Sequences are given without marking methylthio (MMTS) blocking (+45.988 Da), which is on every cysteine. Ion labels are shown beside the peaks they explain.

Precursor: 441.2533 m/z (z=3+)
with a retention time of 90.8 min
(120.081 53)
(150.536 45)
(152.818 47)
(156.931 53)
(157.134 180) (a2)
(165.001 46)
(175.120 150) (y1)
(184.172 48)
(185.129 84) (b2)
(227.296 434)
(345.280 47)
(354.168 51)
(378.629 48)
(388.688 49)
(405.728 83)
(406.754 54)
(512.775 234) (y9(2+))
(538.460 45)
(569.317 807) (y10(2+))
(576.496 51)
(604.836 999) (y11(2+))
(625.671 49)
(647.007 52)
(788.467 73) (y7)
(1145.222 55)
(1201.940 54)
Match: IALVDTLASQIR and a sodium ion in place of a proton (+21.982 Da), position not fixed by the fragments, probability 0.40; anything else, probability 0.60

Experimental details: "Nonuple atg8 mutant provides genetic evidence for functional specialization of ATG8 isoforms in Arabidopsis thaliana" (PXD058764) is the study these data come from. Derived from Arabidopsis thaliana. Sample conditions: strain: Col-0; material: seedlings, 7-day-old; extract: streptavidin pull-down of biotinylated proteins, on-bead trypsin digest. For digestion, trypsin was used. The peptide ions were fragmented by HCD; the mass spectrometer was Orbitrap Exploris 480.